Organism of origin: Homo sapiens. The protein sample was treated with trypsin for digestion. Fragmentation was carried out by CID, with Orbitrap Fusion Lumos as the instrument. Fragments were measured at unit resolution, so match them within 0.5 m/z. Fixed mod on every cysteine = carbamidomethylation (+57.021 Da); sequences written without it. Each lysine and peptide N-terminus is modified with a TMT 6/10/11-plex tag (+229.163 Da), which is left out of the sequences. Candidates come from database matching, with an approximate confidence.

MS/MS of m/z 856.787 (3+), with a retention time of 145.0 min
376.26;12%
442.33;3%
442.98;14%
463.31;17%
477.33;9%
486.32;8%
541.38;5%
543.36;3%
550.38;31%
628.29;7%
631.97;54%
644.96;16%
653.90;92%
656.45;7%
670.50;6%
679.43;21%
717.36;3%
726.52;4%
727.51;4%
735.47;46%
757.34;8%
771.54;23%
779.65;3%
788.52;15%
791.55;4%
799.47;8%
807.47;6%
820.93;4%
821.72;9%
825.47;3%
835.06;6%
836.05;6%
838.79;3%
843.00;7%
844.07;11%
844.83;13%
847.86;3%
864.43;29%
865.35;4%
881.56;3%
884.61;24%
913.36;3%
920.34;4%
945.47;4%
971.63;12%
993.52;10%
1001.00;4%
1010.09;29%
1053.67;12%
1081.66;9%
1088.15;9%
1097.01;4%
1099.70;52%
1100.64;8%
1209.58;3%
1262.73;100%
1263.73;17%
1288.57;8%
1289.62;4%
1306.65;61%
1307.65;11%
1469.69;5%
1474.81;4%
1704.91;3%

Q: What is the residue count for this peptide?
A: The peptide has 19 residues.

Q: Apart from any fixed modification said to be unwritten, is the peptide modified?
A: No, there is none to report.

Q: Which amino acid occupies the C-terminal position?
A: The residue is lysine (K).

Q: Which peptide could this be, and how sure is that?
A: VLTLDLSQYPDTEGQESSK
Confidence: near certain, 99%

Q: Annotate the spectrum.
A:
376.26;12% y(1)
442.33;3% b(2)
442.98;14% b(6) 2+
463.31;17% y(2)
477.33;9% ?
486.32;8% ?
541.38;5% ?
543.36;3% b(3)
550.38;31% y(3)
628.29;7% ?
631.97;54% b(9) 2+
644.96;16% y(10)-H2O 2+
653.90;92% y(10) 2+
656.45;7% b(4)
670.50;6% ?
679.43;21% y(4)
717.36;3% ?
726.52;4% y(11)-H2O 2+
727.51;4% ?
735.47;46% y(11) 2+
757.34;8% ?
771.54;23% b(5)
779.65;3% b(12)-H2O 2+
788.52;15% b(12) 2+
791.55;4% ?
799.47;8% y(12) 2+
807.47;6% y(5)
820.93;4% ?
821.72;9% ?
825.47;3% ?
835.06;6% ?
836.05;6% ?
838.79;3% ?
843.00;7% y(13) 2+
844.07;11% b(13)-H2O 2+
844.83;13% ?
847.86;3% ?
864.43;29% y(6)
865.35;4% y(6) 13C
881.56;3% b(14) 2+
884.61;24% b(6)
913.36;3% ?
920.34;4% ?
945.47;4% b(15) 2+
971.63;12% b(7)
993.52;10% y(7)
1001.00;4% b(16)-H2O 2+
1010.09;29% b(16) 2+
1053.67;12% b(17) 2+
1081.66;9% b(8)-H2O
1088.15;9% b(18)-H2O 2+
1097.01;4% b(18) 2+
1099.70;52% b(8)
1100.64;8% b(8) 13C
1209.58;3% y(9)
1262.73;100% b(9)
1263.73;17% b(9) 13C
1288.57;8% ?
1289.62;4% ?
1306.65;61% y(10)
1307.65;11% y(10) 13C
1469.69;5% y(11)
1474.81;4% b(11)
1704.91;3% b(13)

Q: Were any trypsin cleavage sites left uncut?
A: No site was missed.